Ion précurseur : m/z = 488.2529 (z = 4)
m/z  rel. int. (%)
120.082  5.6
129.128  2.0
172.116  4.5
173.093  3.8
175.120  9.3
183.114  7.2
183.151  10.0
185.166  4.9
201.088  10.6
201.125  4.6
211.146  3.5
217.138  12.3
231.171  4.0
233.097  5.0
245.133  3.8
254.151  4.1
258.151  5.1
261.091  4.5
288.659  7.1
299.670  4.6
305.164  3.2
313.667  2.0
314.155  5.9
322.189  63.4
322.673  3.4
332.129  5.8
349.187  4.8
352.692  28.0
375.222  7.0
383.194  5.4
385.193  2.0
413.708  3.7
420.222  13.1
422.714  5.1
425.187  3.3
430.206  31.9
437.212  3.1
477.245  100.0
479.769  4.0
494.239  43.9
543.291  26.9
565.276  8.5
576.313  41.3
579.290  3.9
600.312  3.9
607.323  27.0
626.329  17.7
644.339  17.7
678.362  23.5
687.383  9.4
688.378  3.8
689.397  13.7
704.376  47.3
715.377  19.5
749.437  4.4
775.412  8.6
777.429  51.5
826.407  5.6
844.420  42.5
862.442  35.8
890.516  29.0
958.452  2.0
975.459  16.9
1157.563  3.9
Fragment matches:
175.120 → y1
322.189 → y2
437.212 → y3
494.239 → y4
607.323 → y5
704.376 → y6
352.692 → y6²⁺
775.412 → y7
862.442 → y8
430.206 → b4
543.291 → b5
644.339 → b6
322.673 → b6²⁺
715.377 → b7
844.420 → b8
422.714 → b8²⁺
975.459 → b9
305.164 → y2-NH3
626.329 → b6-H2O
313.667 → b6-H2O²⁺
349.187 → b7-H2O²⁺
826.407 → b8-H2O
413.708 → b8-H2O²⁺
1157.563 → b11-H2O
579.290 → b11-H2O²⁺
687.383 → a7
173.093 → internal TA
183.114 → internal IS-H2O
183.151 → internal PL-CO
201.088 → internal AE
201.125 → internal IS
211.146 → internal PL
217.138 → internal MI-CO
233.097 → internal EM-CO
245.133 → internal MI
261.091 → internal EM
332.129 → internal AEM
383.194 → internal PLGD
120.082 → immonium F
Plausible peptides:
1. SRADLTAEMISAPLGDFR	confident
Theoretical neutral mass: 1948.9677 Da; Precursor error: +7.6 ppm; Cleavages seen: 14 of 17; Source protein: Cdc42 effector protein 4 (CDC42EP4, Q9H3Q1); Organism: Homo sapiens; Order taken from the database: S1-D4

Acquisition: Species sampled: Homo sapiens. Digest: trypsin. Fragmented using HCD.